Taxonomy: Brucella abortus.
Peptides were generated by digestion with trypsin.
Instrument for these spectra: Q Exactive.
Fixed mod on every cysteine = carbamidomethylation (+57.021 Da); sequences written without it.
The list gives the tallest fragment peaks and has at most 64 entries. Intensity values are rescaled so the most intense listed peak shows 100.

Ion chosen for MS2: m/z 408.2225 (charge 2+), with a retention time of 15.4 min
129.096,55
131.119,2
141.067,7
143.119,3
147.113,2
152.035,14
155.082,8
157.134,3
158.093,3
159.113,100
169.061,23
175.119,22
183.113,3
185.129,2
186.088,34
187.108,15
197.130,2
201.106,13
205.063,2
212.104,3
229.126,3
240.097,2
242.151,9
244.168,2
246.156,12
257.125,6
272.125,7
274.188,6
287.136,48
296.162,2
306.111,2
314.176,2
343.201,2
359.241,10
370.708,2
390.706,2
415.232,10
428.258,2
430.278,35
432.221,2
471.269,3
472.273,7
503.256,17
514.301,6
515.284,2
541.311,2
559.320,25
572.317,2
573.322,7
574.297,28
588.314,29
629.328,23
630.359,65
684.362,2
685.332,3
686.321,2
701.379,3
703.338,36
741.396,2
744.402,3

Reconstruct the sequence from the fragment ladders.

Neutral precursor mass: 814.430 Da, from m/z 408.2225 at charge 2+.

y ions in order from the C-terminus, measured from water plus a proton (19.018):
y1 175.119: +156.101 = R
y2 246.156: +71.037 = A
y3 359.241: +113.085 = L/I
y4 430.278: +71.037 = A
y5 559.320: +129.042 = E
y6 630.359: +71.039 = A
Step from the last y ion to MH+: 185.08 = a gap (could be A + N, or G + Q, in either order)

b-ion series, N-terminus onward, starting at 1.007 (a proton):
b2 186.088: +185.081 = a gap (could be A + N, or G + Q, in either order)
b3 257.125: +71.037 = A

Reading, N- to C-terminus: (185.081 Da)AEALAR (unresolved stretches are given as masses). Each L may be isoleucine.

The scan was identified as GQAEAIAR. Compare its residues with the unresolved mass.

The gap of 185.081 is GQ, calculated 185.080.
Total: 814.430 Da calculated, 814.430 Da from the precursor.

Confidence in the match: firm
What each peak is: 175.12 -> y1; 246.16 -> y2; 359.24 -> y3; 430.28 -> y4; 559.32 -> y5; 630.36 -> y6; 186.09 -> b2; 257.13 -> b3; 541.31 -> y5-H2O; 741.40 -> y7-NH3; 370.71 -> y7-H2O++; 169.06 -> b2-NH3; 240.10 -> b3-NH3; 158.09 -> a2; 272.13 -> int(AEA)